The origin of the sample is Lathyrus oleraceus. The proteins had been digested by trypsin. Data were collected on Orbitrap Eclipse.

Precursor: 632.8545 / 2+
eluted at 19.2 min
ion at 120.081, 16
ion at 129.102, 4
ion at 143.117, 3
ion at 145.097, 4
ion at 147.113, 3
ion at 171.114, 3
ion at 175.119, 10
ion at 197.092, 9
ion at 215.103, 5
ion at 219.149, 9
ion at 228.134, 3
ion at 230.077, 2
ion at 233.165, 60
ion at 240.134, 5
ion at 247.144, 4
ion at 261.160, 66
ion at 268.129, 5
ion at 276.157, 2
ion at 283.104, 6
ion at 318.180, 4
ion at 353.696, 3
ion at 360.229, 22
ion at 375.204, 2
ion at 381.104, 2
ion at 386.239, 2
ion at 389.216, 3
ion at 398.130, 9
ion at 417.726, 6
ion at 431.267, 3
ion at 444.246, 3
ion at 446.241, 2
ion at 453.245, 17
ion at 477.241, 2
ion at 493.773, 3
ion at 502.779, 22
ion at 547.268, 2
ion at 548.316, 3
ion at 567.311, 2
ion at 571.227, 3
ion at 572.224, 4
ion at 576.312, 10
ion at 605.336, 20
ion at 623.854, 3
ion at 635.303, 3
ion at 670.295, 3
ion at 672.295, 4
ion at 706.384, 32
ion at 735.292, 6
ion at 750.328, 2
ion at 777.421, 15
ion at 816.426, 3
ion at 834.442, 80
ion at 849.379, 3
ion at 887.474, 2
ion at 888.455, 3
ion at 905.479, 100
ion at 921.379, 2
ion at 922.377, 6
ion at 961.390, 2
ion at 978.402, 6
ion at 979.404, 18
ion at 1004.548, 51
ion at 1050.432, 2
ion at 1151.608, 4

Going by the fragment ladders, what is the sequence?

The precursor m/z of 632.8545 at charge 2+ translates to a neutral mass of 1263.694 Da.

y ladder as read from the C-terminus, with water plus a proton (19.018) as the base:
y1 175.119: +156.101 = R
y? 548.316: +373.197 = an unread stretch
y? 605.336: +57.020 = G
y? 706.384: +101.048 = T
y? 777.421: +71.037 = A
y? 834.442: +57.021 = G
y? 1004.548: +170.106 = a gap, perhaps A + V, or G + L/I
y? 1151.608: +147.060 = F
What remains between the final y ion and the whole peptide (MH+)? 113.09 = L/I

For the b series, read from the N-terminus and start from a proton (1.007):
b2 261.160: +260.153 = a gap, perhaps F + L/I
b3 360.229: +99.069 = V
b4 431.267: +71.038 = A
b? 905.479: +474.212 = an unread stretch
Interval from the last b ion to the full peptide (MH+ less H2O): 341.21 = an unread stretch

Across the two ladders, b 905.479 to the complement of y 548.316: 188.09 = a gap, perhaps S + T
Across the two ladders, b 905.479 to the complement of y 175.119: 185.11 = a gap, perhaps G + K

Combined: LFVAGATG[gap 188.09][gap 185.11]R. These steps give only the mass of each gap. Read L as L or I.

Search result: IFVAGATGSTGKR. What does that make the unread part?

188.09 = ST (calculated 188.080)
185.11 = GK (calculated 185.116)
The whole peptide comes to 1263.694 Da, against 1263.694 measured.

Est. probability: 99%
Peak identities: {"y1": 175.119, "y5": 548.316, "y6": 605.336, "y7": 706.384, "y7^2+": 353.696, "y8": 777.421, "y8^2+": 389.216, "y9": 834.442, "y9^2+": 417.726, "y10^2+": 453.245, "y11": 1004.548, "y11^2+": 502.779, "y12": 1151.608, "y12^2+": 576.312, "b2": 261.160, "b3": 360.229, "b4": 431.267, "b10": 905.479, "y9-H2O": 816.426, "y10-NH3": 888.455, "y11-H2O^2+": 493.773, "y12-H2O^2+": 567.311, "a2": 233.165, "precursor-H2O^2+": 623.854, "VA-CO internal": 143.117, "VA internal": 171.114, "FV-CO internal": 219.149, "VAG internal": 228.134, "FV internal": 247.144, "FVA internal": 318.180, "FVAG internal": 375.204, "Imm-F": 120.081}